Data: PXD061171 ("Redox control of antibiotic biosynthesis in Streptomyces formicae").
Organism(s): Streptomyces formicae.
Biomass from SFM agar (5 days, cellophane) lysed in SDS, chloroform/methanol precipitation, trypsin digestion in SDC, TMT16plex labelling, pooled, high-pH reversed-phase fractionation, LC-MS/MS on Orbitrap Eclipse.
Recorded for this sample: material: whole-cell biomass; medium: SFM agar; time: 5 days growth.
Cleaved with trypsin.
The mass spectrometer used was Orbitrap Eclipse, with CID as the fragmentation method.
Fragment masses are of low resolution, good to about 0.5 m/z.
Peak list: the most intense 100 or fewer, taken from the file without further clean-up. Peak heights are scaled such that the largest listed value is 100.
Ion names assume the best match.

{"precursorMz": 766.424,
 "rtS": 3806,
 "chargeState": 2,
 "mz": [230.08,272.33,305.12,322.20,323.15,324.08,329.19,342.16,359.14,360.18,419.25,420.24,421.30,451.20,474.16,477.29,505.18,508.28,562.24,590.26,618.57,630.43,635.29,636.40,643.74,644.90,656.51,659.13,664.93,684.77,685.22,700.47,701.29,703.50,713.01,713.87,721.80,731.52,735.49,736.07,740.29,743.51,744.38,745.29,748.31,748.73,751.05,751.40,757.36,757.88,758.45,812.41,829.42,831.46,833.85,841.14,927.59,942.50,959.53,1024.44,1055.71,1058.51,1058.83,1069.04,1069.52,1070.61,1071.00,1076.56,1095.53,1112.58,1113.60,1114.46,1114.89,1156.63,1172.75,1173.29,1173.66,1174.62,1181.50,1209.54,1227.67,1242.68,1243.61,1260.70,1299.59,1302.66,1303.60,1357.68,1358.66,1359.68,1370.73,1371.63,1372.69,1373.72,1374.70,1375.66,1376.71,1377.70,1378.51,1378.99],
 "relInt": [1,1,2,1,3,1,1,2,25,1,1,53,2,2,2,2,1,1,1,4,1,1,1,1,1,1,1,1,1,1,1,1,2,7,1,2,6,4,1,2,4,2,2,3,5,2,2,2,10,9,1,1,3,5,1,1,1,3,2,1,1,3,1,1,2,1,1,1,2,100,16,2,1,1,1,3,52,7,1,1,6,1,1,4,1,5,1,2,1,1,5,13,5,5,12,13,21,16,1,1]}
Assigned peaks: y3 = 359.14; y7 = 829.42; y10 = 1112.58; b1 = 420.24; b3 = 590.26; b4 = 703.50; b5 = 831.46; b6 = 959.53; b7 = 1058.51; b8 = 1173.66; b9 = 1260.70; parent-H2O^2 = 757.36; y3+i = 360.18; b1+i = 421.30; y10+i = 1113.60; b8+i = 1174.62
Putative peptide: [TMTpro]-DGLLQQVDSPR (near certain, 99%)
Mods: a TMTpro tag on the N-terminus; Theoretical neutral mass: 1530.8327 Da; Intensity explained: 57%; Cleavages seen: 8 of 10; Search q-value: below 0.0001; Protein's organism: Streptomyces formicae